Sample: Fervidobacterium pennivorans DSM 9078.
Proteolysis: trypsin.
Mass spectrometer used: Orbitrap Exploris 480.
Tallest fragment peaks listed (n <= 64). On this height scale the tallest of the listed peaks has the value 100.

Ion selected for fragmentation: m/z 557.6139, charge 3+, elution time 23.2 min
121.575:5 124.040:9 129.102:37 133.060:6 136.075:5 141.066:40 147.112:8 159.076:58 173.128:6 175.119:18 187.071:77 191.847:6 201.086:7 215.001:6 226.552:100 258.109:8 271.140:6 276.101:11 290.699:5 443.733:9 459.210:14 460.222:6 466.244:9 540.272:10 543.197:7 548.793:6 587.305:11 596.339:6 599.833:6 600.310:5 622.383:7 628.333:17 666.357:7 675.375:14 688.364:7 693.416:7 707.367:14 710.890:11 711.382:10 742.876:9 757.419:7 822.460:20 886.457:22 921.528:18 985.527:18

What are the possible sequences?
1. GEAGTGNVVEAVKHM[Oxidation]R - 0.99

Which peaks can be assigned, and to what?
175.119	y1
459.210	y3
587.305	y4
757.419	y6
886.457	y7
443.733	y7++
985.527	y8
628.333	y11++
707.367	y13++
187.071	b2
258.109	b3
622.383	y5-CH4SO
693.416	y6-CH4SO
822.460	y7-CH4SO
921.528	y8-CH4SO
159.076	a2
201.086	int EA
271.140	int GNV

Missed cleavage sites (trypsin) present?
Missed after K13; count 1.

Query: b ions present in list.
b2 and b3.

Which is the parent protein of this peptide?
Pyridoxal 5'-phosphate synthase subunit PdxS (pdxS, H9UEX8), residues 149 to 164.

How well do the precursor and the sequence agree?
The error is -0.4 ppm, given a calculated m/z of 557.6141.